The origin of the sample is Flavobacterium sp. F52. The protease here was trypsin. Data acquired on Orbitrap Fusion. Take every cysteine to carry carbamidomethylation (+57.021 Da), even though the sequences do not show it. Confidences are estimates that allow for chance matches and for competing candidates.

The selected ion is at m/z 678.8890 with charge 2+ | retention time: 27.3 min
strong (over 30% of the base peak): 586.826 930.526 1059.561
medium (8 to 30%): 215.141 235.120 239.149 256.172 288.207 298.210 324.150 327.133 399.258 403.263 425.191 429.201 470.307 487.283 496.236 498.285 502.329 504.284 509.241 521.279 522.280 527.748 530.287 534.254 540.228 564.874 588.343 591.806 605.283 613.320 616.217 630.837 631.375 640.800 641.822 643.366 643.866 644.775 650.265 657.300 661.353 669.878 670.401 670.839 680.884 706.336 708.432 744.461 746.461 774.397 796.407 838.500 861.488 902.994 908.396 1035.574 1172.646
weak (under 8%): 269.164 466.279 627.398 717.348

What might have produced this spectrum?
{"ALIEADIEVQKK": "almost certain, 99%"}

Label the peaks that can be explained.
403.263 is y(3) +QKK; 502.329 is y(4) +V; 631.375 is y(5) +E; 744.461 is y(6) +I; 930.526 is y(8) +AD; 1059.561 is y(9) +E; 530.287 is y(9) 2+; 1172.646 is y(10) +I; 586.826 is y(10) 2+; 643.366 is y(11) 2+ +L; 298.210 is b(3) +ALI; 498.285 is b(5) +EA; 613.320 is b(6) +D; 521.279 is y(9)-H2O 2+; 669.878 is p-H2O 2+; 643.866 is y(11) 2+ isotope